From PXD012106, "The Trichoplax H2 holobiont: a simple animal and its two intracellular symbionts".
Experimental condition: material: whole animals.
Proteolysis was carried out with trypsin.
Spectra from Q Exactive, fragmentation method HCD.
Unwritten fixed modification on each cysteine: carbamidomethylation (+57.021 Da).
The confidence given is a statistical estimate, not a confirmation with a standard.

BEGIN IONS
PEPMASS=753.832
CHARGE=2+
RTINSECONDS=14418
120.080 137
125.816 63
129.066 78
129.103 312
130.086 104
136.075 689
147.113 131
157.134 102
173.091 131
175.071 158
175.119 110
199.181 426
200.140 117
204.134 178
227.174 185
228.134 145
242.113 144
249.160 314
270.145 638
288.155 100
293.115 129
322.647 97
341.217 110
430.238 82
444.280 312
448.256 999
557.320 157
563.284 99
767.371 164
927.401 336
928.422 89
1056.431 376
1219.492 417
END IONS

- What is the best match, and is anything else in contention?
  {"SSIYECGFDPFGK": 0.99}

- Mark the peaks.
  448.256 (y4), 136.075 (Y immonium), 270.145 (b3-H2O), 927.401 (y8), 129.103 (y1-H2O), 204.134 (y2), 767.371 (y7), 175.071 (b2), 120.080 (F immonium), 147.113 (y1), 293.115 (int(YE)), 130.086 (y1-NH3), 288.155 (b3), 563.284 (y5)